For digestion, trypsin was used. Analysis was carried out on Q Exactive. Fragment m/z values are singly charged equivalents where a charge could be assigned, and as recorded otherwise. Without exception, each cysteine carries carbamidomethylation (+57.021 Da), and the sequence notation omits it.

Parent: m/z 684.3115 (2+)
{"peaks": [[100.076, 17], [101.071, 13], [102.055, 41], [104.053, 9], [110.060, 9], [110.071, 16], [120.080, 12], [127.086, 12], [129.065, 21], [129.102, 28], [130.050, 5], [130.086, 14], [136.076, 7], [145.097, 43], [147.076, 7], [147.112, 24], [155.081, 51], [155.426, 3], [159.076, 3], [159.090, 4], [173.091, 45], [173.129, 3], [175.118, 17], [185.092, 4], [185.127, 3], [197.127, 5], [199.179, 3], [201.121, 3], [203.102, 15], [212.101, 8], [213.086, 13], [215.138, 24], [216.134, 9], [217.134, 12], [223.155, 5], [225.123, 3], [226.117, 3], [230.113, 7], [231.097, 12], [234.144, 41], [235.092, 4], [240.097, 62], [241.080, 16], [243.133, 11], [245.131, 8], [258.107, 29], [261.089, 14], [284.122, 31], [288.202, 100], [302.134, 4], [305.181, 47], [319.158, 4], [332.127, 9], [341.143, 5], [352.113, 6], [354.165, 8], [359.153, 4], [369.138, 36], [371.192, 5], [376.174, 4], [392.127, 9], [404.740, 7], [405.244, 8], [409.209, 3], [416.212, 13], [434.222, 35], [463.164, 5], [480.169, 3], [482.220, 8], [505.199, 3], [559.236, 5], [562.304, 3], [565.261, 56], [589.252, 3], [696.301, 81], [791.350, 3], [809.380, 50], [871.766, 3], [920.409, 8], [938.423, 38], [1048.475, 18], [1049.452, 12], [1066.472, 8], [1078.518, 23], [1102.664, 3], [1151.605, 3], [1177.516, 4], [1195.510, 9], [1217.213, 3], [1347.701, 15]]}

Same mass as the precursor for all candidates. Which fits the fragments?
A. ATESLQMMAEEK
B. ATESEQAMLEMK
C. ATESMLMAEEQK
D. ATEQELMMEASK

D
A count of matched b and y ions gives 5 for A, 5 for B, 5 for C and 13 for D.

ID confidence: 0.99
Ions assigned: 101.071 -> imm. Q, 102.055 -> imm. E, 104.053 -> imm. M, 129.102 -> y1-18, 130.086 -> y1-17, 145.097 -> a2, 147.112 -> y1, 155.081 -> b2-18, 159.076 -> internal AS, 173.091 -> b2, 203.102 -> internal TE-28, 213.086 -> internal TE-18, 215.138 -> internal EL-28, 216.134 -> y2-18, 217.134 -> internal LM-28, 225.123 -> internal EL-18, 230.113 -> internal EQ-28, 231.097 -> internal TE, 234.144 -> y2, 240.097 -> internal EQ-18, 243.133 -> internal EL, 245.131 -> internal LM, 258.107 -> internal EQ, 261.089 -> internal ME, 284.122 -> b3-18, 302.134 -> b3, 305.181 -> y3, 332.127 -> internal MEA, 341.143 -> internal TEQ-18, 359.153 -> internal TEQ, 371.192 -> internal QEL, 392.127 -> internal MME, 416.212 -> y4-18, 434.222 -> y4, 463.164 -> internal MMEA, 559.236 -> b5, 565.261 -> y5, 589.252 -> y10-18^2+, 696.301 -> y6, 809.380 -> y7, 920.409 -> y8-18, 938.423 -> y8, 1048.475 -> y9-18, 1049.452 -> y9-17, 1066.472 -> y9, 1177.516 -> y10-18, 1195.510 -> y10